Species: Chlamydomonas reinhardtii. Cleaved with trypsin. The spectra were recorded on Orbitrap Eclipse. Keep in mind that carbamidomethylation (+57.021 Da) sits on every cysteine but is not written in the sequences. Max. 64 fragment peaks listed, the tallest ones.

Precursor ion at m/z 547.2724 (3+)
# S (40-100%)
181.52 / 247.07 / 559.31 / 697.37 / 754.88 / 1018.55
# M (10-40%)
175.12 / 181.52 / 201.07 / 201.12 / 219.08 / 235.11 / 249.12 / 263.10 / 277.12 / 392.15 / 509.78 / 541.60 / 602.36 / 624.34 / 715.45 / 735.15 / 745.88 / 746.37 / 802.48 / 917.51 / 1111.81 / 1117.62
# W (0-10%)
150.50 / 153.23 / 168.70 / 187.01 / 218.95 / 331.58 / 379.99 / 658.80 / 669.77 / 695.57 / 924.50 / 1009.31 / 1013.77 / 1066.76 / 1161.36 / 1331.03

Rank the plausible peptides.
MDFEVTDSIGKLER
Confidence: confident

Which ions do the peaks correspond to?
| m/z | ion |
|---|---|
| 175.12 | y1+ |
| 201.12 | internal VT |
| 219.08 | a2+ |
| 235.11 | internal DF-CO |
| 247.07 | b2+ |
| 249.12 | internal FE-CO |
| 263.10 | internal DF |
| 277.12 | internal FE |
| 392.15 | internal DFE |
| 509.78 | y9++ |
| 559.31 | y10++ |
| 602.36 | y5+ |
| 697.37 | y12++ |
| 715.45 | y6+ |
| 745.88 | y13-H2O++ |
| 746.37 | y13-NH3++ |
| 754.88 | y13++ |
| 802.48 | y7+ |
| 917.51 | y8+ |
| 1018.55 | y9+ |
| 1117.62 | y10+ |

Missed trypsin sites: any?
Count: 1. Location: after K11.

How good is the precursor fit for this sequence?
Compared with the calculated m/z (547.2714), the error amounts to +1.9 ppm.

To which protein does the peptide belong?
WW domain-containing protein (CHLRE_10g421950v5, A0A2K3D995), residues 613 to 626.

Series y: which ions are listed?
y1, y5, y6, y7, y8, y9, y10, y12 and y13.